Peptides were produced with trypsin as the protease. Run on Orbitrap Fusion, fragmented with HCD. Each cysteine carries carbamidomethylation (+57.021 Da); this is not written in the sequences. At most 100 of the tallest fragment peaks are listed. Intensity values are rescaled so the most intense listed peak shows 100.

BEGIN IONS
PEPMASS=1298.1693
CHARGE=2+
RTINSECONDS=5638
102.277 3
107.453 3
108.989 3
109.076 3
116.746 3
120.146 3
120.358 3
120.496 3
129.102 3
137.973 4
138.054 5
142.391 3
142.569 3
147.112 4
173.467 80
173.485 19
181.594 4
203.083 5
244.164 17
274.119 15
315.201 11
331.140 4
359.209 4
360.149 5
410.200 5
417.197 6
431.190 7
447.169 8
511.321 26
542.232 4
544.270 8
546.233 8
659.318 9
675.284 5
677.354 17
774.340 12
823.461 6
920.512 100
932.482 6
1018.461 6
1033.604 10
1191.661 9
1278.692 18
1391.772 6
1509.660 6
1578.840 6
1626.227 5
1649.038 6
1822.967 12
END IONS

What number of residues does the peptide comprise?
The peptide has 25 residues.

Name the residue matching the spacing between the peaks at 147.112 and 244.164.
Delta = 97.052; match: proline (P) (residue mass 97.053).

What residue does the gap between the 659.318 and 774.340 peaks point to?
Gap of 115.022 observed, consistent with residue mass 115.027 for aspartate (D).

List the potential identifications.
VSTEELDPFDALSGTLPPSQPVAPK - very high

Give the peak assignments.
129.102: y1-H2O | 147.112: y1 | 244.164: y2 | 315.201: y3 | 360.149: int. DPF | 410.200: int. PPSQ | 417.197: b4 | 431.190: int. PFDA | 447.169: int. STEE | 511.321: y5 | 544.270: int. PFDAL | 546.233: b5 | 659.318: b6 | 774.340: b7 | 823.461: y8 | 920.512: y9 | 1018.461: b9 | 1033.604: y10 | 1191.661: y12 | 1278.692: y13 | 1391.772: y14